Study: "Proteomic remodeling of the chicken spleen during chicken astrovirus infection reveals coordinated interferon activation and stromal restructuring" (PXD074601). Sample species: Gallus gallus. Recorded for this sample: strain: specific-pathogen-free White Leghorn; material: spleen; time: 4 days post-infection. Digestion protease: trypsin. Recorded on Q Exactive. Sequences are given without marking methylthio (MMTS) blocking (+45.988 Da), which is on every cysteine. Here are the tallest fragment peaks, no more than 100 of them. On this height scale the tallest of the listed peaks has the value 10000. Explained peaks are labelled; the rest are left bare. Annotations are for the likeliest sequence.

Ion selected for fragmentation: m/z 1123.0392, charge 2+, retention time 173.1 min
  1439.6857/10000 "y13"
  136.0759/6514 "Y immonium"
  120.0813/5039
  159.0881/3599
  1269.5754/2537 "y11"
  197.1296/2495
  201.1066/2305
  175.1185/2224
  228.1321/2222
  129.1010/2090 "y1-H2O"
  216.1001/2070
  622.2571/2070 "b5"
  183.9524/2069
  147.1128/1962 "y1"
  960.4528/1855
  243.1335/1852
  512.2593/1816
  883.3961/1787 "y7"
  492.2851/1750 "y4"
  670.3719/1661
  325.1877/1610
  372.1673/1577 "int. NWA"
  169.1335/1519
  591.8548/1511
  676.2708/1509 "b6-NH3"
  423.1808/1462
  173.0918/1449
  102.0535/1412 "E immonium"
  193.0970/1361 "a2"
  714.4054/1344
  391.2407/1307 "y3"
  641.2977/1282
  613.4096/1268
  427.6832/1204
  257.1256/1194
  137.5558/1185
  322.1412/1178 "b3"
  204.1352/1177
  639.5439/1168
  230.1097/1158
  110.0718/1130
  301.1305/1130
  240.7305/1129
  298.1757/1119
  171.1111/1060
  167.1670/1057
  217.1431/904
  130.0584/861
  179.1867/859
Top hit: GYTNWAIGLSVAELCETMLK 90%
Chemical formula: C99H157N23O30S3
Calculated mass: 2244.0629 Da
Precursor error: +0.4 ppm
Bond coverage: 8 of 19
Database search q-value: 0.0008
Protein: L-lactate dehydrogenase B chain (LDHB, P00337)
Position in protein: 246-265
Species: Gallus gallus
Residues the ladder does not order: G1-T3, N4-W5, A6-I7, G8-L9, S10-E13, L14-E16, M18-L19